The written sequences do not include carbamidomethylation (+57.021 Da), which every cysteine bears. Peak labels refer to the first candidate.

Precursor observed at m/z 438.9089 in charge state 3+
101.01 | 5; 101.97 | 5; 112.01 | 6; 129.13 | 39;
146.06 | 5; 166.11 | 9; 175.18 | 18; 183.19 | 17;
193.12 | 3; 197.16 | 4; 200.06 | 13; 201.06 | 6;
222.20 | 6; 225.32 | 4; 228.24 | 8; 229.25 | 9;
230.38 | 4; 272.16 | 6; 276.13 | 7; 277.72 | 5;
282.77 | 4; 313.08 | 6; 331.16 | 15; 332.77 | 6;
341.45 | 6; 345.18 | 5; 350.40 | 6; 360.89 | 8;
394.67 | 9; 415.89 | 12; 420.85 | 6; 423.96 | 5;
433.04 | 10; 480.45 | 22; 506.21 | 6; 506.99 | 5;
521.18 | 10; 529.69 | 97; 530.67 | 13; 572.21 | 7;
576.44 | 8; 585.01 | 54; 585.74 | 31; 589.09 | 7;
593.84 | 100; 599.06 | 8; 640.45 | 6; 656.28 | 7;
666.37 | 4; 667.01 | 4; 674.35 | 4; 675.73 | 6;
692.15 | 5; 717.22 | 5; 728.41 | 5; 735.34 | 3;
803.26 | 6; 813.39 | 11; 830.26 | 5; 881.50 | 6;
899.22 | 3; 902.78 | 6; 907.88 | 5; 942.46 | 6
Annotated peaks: y9(2+) (593.84), y8(2+) (529.69), y9-18(2+) (585.01), b2(2+) (129.13), y7(2+) (480.45), y1 (175.18), y2 (331.16), y6(2+) (415.89), y6-17 (813.39), y8-17(2+) or y8-18(2+) (521.18), precursor-18(3+) (433.04), y2(2+) (166.11), a2 (229.25), y6 (830.26), a1 (101.01), y5 (717.22)
Possible sequences:
  KQVELQEERR (0.99)
Modifications: none
Theoretical neutral mass: 1313.7052 Da
Precursor mass error: -0.2 ppm
Explained intensity: 57%

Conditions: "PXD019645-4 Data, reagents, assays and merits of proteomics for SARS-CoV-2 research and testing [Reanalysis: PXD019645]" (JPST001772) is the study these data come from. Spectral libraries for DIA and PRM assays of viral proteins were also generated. Digestion enzyme: trypsin. The peptides were measured on Orbitrap Fusion Lumos. The fragment scans are low resolution (about ±0.5 m/z).